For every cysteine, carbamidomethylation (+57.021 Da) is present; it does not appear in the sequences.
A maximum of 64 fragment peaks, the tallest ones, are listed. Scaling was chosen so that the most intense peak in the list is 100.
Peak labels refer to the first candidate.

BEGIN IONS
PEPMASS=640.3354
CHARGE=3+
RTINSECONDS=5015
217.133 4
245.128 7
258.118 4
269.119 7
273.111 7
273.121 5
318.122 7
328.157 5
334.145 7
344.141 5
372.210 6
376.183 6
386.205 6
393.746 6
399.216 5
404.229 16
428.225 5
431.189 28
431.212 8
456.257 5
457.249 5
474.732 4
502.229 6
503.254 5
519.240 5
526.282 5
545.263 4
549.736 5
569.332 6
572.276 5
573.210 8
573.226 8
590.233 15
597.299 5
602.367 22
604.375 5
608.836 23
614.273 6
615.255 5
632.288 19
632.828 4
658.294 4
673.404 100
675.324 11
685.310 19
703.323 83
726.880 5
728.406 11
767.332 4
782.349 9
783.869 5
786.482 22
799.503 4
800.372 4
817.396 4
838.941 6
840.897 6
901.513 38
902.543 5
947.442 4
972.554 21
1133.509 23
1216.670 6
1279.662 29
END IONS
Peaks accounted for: 404.229 (y3 +WAK), 602.367 (y5 +VV), 673.404 (y6 +A), 786.482 (y7 +I), 393.746 (y7(2+)), 901.513 (y8 +D), 972.554 (y9 +A), 1216.670 (y11 +PF), 608.836 (y11(2+)), 318.122 (b2 +MW), 431.212 (b3 +I), 632.288 (b5 +SN), 703.323 (b6 +A), 800.372 (b7 +P), 947.442 (b8 +F), 1133.509 (b10 +AD), 614.273 (b5-H2O), 615.255 (b5-NH3), 685.310 (b6-H2O), 675.324 (a6), 217.133 (internal PF-CO), 245.128 (internal PF), 273.121 (internal SNA), 386.205 (internal ISNA), 431.189 (internal PFAD), 456.257 (internal AVVW)
Rank 1: MWISNAPFADIAVVWAK
ID confidence: almost certain, 99%
Other candidates: none close
PTMs: none; Monoisotopic mass: 1917.9811 Da; Mass error: +1.7 ppm; Share of listed intensity explained: 67%; Backbone bonds with an ion: 11 of 16; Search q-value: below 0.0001; Order taken from the database: M1-W2, S4-N5, W15-K17

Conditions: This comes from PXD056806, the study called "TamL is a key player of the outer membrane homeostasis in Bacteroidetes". The sample comes from Flavobacterium johnsoniae. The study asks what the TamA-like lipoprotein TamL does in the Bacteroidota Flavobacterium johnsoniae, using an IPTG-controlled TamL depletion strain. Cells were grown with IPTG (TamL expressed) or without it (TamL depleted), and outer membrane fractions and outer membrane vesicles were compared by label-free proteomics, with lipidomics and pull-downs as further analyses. Conditions of this sample: medium: CYE medium. Digestion of the proteins employed trypsin. The instrument in this experiment was timsTOF Pro.